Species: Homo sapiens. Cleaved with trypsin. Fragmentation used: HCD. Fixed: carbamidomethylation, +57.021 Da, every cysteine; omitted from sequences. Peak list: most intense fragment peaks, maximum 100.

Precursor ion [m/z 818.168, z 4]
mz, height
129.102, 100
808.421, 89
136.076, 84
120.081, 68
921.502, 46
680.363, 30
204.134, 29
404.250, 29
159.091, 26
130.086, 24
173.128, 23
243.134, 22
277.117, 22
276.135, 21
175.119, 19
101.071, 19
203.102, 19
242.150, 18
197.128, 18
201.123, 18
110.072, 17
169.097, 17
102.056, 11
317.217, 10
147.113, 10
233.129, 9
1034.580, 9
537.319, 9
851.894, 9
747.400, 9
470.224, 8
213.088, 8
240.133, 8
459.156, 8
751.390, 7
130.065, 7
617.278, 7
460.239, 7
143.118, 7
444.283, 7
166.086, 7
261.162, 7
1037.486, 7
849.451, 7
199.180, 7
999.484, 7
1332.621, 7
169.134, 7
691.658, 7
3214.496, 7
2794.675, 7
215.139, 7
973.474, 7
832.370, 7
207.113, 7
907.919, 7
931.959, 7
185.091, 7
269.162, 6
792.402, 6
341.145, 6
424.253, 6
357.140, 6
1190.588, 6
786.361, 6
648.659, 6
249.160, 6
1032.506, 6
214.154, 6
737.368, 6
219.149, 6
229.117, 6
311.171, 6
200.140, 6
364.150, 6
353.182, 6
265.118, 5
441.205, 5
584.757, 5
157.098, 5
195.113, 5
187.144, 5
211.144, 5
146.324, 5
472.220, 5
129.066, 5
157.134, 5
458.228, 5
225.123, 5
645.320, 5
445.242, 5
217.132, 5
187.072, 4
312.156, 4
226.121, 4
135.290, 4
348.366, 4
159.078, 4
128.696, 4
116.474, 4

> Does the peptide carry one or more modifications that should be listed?
Negative.

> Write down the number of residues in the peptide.
A total of 28 residues.

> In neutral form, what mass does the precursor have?
Mass (neutral) 3268.643 Da, computed as (m/z − 1.00728) × 4.

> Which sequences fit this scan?
TTKNEEENEKEKELQLEYLLGAFESLGK
Probability: 99%

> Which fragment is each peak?
101.07 immonium Q
102.06 immonium E
120.08 immonium F
129.07 internal GA
129.10 y1-H2O
130.09 y1-NH3
136.08 immonium Y
147.11 y1
157.10 b3-H2O++
173.13 internal SL-CO
185.09 b2-H2O
201.12 internal SL
203.10 b2
204.13 y2
214.15 internal LQ-CO
215.14 internal EL-CO
225.12 internal EL-H2O
242.15 internal LQ
243.13 internal EL
276.14 internal GAF
277.12 internal FE
317.22 y3
364.15 internal FES
404.25 y4
445.24 b4
648.66 b16+++
680.36 y6
691.66 b17+++
751.39 y7
786.36 b13-H2O++
808.42 y8
832.37 b7
921.50 y9
1034.58 y10

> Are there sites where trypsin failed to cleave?
Uncut after K3, K10 and K12; total 3.